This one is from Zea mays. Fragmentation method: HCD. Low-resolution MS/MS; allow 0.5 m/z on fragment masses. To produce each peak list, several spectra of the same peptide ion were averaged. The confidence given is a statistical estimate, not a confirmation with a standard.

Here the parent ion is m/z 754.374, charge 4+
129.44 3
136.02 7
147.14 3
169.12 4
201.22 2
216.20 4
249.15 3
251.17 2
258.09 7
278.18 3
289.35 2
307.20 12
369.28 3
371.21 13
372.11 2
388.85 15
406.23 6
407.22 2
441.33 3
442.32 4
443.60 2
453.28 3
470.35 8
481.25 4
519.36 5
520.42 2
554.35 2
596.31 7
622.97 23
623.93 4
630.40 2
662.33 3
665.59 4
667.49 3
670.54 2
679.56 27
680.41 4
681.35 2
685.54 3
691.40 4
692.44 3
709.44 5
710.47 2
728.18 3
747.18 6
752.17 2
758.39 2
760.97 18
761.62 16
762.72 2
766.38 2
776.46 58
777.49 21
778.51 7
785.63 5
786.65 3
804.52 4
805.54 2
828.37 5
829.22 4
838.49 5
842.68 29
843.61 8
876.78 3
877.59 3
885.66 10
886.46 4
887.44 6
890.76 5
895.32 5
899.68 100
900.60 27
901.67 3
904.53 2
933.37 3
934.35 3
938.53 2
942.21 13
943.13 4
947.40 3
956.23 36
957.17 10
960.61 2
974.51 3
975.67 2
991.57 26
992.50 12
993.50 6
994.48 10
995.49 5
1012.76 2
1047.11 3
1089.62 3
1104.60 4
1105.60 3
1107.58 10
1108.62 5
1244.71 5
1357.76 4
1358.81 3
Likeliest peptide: LDDHDIEGVIHLYYNIISQPC(cam)LVC(cam)K (99%)
PTMs: carbamidomethylation on C21 and carbamidomethylation on C24
Theoretical neutral mass: 3013.4678 Da
Matched intensity: 63%
Bond coverage: 19 of 24
Interpreted peaks:
147.14,y1
201.22,a2
307.20,y2
388.85,y6²⁺
406.23,y3
407.22,y3 M+1
481.25,b4
519.36,y4
520.42,y4 M+1
596.31,b5
622.97,b11²⁺
662.33,y5-NH3
679.56,b12²⁺
691.40,b6-H2O
709.44,b6
710.47,b6 M+1
758.39,y6-H2O
760.97,b13²⁺
776.46,y6
777.49,y6 M+1
838.49,b7
842.68,b14²⁺
887.44,y7-NH3
899.68,b15²⁺
904.53,y7
956.23,b16²⁺
974.51,y8-NH3
975.67,y8-NH3 M+1
991.57,y8
992.50,y8 M+1
994.48,b9
995.49,b9 M+1
1104.60,y9
1105.60,y9 M+1
1107.58,b10
1108.62,b10 M+1
1244.71,b11
1357.76,b12
1358.81,b12 M+1